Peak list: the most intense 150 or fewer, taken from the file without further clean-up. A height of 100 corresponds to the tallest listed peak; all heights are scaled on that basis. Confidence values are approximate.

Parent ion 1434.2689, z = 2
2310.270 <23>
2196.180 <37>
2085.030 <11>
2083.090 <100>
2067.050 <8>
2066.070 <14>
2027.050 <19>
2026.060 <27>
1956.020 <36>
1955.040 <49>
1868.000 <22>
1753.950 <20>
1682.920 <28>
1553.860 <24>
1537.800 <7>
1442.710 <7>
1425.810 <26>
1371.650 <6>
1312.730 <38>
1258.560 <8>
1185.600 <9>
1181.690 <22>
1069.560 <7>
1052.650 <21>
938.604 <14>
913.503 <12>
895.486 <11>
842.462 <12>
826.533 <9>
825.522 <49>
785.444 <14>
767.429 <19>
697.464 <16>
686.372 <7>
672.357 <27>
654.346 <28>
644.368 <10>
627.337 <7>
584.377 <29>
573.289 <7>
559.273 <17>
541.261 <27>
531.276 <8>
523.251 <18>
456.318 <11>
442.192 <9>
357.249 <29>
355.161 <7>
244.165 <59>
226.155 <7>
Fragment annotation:
244.165	y(2)+ +PK
357.249	y(3)+ +L
456.318	y(4)+ +V
584.377	y(5)+ +Q
697.464	y(6)+ +I
825.522	y(8)+ +GA
938.604	y(9)+ +I
1052.650	y(10)+ +N
1181.690	y(11)+ +E
1312.730	y(12)+ +M
1425.810	y(13)+ +L
1553.860	y(14)+ +Q
1682.920	y(15)+ +E
1753.950	y(16)+ +A
1868.000	y(17)+ +N
1955.040	y(18)+ +S
2026.060	y(19)+ +A
2083.090	y(20)+ +G
2196.180	y(21)+ +L
559.273	b(6)+
672.357	b(7)+ +L
785.444	b(8)+ +L
842.462	b(9)+ +G
913.503	b(10)+ +A
1185.600	b(13)+ +SNA
1442.710	b(15)+ +EQ
226.155	y(2)-H2O+
2066.070	y(20)-NH3+
355.161	b(4)-H2O+
442.192	b(5)-H2O+
541.261	b(6)-H2O+
654.346	b(7)-H2O+
767.429	b(8)-H2O+
895.486	b(10)-H2O+
1537.800	b(16)-H2O+
531.276	a(6)+
2027.050	y(19)+ iso1
Rank 1: EGVSSVLLGASNAEQLMENIGAIQVLPK (prob. 99%)
Modified residues: none
Calculated mass: 2866.5110 Da
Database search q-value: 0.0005
From protein: Voltage-gated potassium channel subunit beta-2 (Kcnab2, P62482)
Position in protein: 315-342
Neutral mass: 2866.523 Da
Termini: one end was not made by the enzyme

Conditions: Sample from Mus musculus. Sample conditions: material: brain. The digesting enzyme was trypsin. Instrument | Q Exactive.